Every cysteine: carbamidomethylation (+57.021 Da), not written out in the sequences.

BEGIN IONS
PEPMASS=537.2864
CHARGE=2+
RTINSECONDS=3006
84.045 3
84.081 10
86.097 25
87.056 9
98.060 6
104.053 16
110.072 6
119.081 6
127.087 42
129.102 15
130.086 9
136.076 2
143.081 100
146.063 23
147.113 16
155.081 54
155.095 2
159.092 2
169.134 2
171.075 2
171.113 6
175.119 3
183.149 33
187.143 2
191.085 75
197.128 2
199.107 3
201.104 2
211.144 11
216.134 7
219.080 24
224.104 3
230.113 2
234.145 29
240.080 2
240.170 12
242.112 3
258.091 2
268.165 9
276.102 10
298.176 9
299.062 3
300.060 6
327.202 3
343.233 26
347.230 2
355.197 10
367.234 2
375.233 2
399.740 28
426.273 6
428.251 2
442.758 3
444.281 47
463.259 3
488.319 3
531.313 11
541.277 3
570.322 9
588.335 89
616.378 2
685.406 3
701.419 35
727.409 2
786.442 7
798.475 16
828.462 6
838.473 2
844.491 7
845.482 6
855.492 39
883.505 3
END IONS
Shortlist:
- SMGPIGSPLSK 99%
Chemical formula: C46H80N12O15S
Theoretical neutral mass: 1072.5587 Da
Intensity explained: 71%
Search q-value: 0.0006
Protein: phosphoenolpyruvate carboxykinase (GTP) (DPMN_174514, A0A9D4E6I1)
Precursor neutral mass: 1072.558 Da
Specificity: one end was not made by the enzyme
Residues whose order the peaks leave open: S1-M2
What each peak is:
147.113,y1 +K
234.145,y2 +S
347.230,y3 +L
444.281,y4 +P
531.313,y5 +S
588.335,y6 +G
701.419,y7 +I
798.475,y8 +P
399.740,y8²⁺
855.492,y9 +G
428.251,y9²⁺
219.080,b2 +SM
276.102,b3 +G
129.102,y1-H2O
130.086,y1-NH3
216.134,y2-H2O
426.273,y4-H2O
570.322,y6-H2O
838.473,y9-NH3
258.091,b3-H2O
191.085,a2
127.087,internal GP-CO
155.081,internal GP
171.113,internal IG
183.149,internal PI-CO
211.144,internal PI
224.104,internal GSP-H2O
242.112,internal GSP
268.165,internal GPI
298.176,internal SPL
355.197,internal PIGS
84.081,imm. K-NH3
86.097,imm. L/I
104.053,imm. M

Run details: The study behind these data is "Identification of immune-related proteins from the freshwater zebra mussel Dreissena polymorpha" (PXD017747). The sample derives from Dreissena polymorpha. The proteins underwent trypsin digestion. Acquisition was done on Q Exactive HF.